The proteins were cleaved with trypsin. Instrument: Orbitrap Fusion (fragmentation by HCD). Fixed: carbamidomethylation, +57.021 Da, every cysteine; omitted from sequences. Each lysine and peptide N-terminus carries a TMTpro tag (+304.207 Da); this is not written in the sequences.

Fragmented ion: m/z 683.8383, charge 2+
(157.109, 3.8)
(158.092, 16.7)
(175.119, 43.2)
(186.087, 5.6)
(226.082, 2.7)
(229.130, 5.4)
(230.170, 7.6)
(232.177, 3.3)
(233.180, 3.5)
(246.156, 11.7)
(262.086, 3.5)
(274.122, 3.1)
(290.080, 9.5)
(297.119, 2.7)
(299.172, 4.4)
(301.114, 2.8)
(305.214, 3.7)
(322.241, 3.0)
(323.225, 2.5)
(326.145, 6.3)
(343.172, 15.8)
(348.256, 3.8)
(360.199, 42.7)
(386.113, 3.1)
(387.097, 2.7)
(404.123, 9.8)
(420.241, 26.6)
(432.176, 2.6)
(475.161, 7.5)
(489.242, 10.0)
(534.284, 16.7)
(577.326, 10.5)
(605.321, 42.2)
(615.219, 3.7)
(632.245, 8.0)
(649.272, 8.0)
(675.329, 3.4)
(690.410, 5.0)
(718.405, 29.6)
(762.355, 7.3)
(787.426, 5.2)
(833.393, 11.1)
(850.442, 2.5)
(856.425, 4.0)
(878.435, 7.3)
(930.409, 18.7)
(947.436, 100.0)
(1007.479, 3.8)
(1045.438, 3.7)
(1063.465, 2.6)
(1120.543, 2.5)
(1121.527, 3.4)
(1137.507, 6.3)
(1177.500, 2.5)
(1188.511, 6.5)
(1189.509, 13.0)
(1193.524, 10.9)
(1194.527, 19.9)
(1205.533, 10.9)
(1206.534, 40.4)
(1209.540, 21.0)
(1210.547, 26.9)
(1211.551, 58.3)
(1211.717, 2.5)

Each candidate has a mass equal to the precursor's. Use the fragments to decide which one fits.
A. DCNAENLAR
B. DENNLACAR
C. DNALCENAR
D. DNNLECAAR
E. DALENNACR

Option C, DNALCENAR. How many b and y ions does each candidate match? 5 for A, 5 for B, 15 for C, 7 for D and 3 for E.

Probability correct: 0.99
Fragment assignments: 947.436 y8; 175.119 y1; 360.199 y3; 605.321 b3; 718.405 b4; 420.241 b1; 930.409 y8-NH3; 158.092 y1-NH3; 534.284 b2; 343.172 y3-NH3; 246.156 y2; 833.393 y7; 577.326 a3; 489.242 y4; 404.123 int CEN; 290.080 int CE; 632.245 y5-NH3; 649.272 y5; 475.161 int CENA; 878.435 b5; 762.355 y6; 186.087 int NA; 229.130 y2-NH3; 690.410 a4; 299.172 int NAL; 157.109 y1-H2O; 1007.479 b6; 305.214 whole tag; 262.086 int CE-CO; 1121.527 b7; 675.329 prec-NH3++; 274.122 int LC; 386.113 int CEN-H2O; 850.442 a5